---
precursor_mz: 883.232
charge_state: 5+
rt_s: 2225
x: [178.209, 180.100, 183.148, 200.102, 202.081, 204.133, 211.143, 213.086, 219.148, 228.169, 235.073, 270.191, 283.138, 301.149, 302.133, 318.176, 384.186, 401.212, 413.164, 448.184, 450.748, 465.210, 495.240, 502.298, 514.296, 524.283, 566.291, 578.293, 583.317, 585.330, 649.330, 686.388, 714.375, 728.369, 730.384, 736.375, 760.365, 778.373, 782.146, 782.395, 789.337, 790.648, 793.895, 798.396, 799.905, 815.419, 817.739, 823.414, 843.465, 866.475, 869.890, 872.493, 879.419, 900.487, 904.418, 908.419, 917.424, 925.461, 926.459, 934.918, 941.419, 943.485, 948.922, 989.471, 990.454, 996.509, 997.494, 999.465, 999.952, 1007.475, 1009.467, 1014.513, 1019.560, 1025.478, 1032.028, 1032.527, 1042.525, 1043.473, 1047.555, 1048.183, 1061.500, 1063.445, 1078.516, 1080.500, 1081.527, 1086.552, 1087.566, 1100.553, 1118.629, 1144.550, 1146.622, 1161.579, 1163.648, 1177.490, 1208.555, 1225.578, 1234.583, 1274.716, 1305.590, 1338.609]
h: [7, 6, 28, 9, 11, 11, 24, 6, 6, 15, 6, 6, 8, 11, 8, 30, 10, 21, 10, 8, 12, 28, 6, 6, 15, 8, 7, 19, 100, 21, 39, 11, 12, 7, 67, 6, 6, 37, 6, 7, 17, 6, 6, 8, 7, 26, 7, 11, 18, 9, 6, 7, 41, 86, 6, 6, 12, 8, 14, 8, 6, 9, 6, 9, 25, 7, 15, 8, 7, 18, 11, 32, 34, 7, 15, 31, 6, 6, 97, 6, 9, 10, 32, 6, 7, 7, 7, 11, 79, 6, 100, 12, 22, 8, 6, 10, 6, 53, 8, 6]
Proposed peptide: RIPTDFIGFVKPLYGNEDHHNKLM(ox)SNFFAQTEALM(ox)NGK, firm
Modified residues: oxidation on M24 and oxidation on M35 | Chemical formula: C198H299N53O58S2 | Calculated monoisotopic mass: 4411.1518 Da | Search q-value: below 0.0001 | Protein match: Glucose-6-phosphate isomerase (pgi, A5FLZ7) | Protein positions: 398-435 | Precursor neutral mass: 4411.124 Da
Labelled peaks:
183.148	int. IP-CO
200.102	int. AQ
202.081	int. SN
204.133	y2
211.143	int. IP
228.169	int. VK
235.073	int. M(ox)S
270.191	b2
301.149	y3-NH3
302.133	int. TEA
318.176	y3
401.212	y4-CH4SO
448.184	y4-NH3
450.748	b8 2+
465.210	y4
495.240	y9-H2O 2+
502.298	int. KPLY
514.296	y5-CH4SO
524.283	b9 2+
566.291	b5-NH3
578.293	y5
583.317	b5
585.330	y6-CH4SO
649.330	y6
686.388	b12 2+
714.375	y7-CH4SO
730.384	b6
760.365	y7-H2O
778.373	y7
815.419	y8-CH4SO
817.739	b21 3+
843.465	b7
872.493	a8
879.419	y8
900.487	b8
908.419	y16-H2O 2+
917.424	y16 2+
943.485	y9-CH4SO
989.471	y9-H2O
990.454	y9-NH3
1007.475	y9
1014.513	y10-CH4SO
1019.560	a9
1032.028	b18 2+
1032.527	b18 2+ 13C
1047.555	b9
1078.516	y10
1100.553	b19 2+
1118.629	a10
1146.622	b10
1161.579	y11-CH4SO
1208.555	y11-NH3
1225.578	y11
1274.716	b11

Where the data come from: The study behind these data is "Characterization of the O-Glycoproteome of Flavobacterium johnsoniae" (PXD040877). The sample material stems from Flavobacterium johnsoniae UW101. Enzymatic digestion was performed using trypsin. Measured on Orbitrap Fusion Lumos.